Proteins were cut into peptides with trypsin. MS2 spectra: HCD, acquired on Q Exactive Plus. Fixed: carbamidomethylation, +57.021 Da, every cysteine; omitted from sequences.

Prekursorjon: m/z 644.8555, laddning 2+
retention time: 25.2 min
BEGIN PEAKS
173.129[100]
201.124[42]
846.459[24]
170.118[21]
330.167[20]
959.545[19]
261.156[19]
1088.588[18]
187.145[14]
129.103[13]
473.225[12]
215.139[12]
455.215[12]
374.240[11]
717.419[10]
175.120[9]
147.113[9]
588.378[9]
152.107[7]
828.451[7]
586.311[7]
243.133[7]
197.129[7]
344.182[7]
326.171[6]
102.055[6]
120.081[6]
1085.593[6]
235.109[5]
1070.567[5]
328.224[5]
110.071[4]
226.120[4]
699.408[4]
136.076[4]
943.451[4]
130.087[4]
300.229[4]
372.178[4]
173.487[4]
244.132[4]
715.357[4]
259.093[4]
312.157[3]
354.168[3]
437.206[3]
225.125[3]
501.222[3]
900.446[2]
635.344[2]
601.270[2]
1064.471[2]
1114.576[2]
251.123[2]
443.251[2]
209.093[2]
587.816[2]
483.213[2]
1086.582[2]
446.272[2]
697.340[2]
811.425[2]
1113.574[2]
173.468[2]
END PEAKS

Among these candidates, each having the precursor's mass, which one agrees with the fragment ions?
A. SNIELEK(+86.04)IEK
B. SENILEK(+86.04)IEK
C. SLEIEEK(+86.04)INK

C. Count the b and y ions that match: 1 for A, 1 for B and 11 for C.

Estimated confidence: fairly high
Peak annotations: 102.055 = immonium E, 129.103 = y1-H2O, 130.087 = y1-NH3, 147.113 = y1, 173.129 = a2, 201.124 = b2, 215.139 = internal-LE-CO, 225.125 = internal-LE-H2O, 243.133 = internal-LE, 244.132 = y2-NH3, 259.093 = internal-EE, 261.156 = y2, 300.229 = internal-K(+86.04)I-CO, 312.157 = b3-H2O, 326.171 = internal-EK(+86.04)-H2O, 328.224 = internal-K(+86.04)I, 330.167 = b3, 344.182 = internal-EK(+86.04), 354.168 = internal-EIE-H2O, 372.178 = internal-EIE, 374.240 = y3, 443.251 = b4, 455.215 = internal-EEK(+86.04)-H2O, 473.225 = internal-EEK(+86.04), 501.222 = internal-EIEE, 586.311 = internal-IEEK(+86.04), 588.378 = y4, 699.408 = y5-H2O, 717.419 = y5, 828.451 = y6-H2O, 846.459 = y6, 959.545 = y7, 1070.567 = y8-H2O, 1088.588 = y8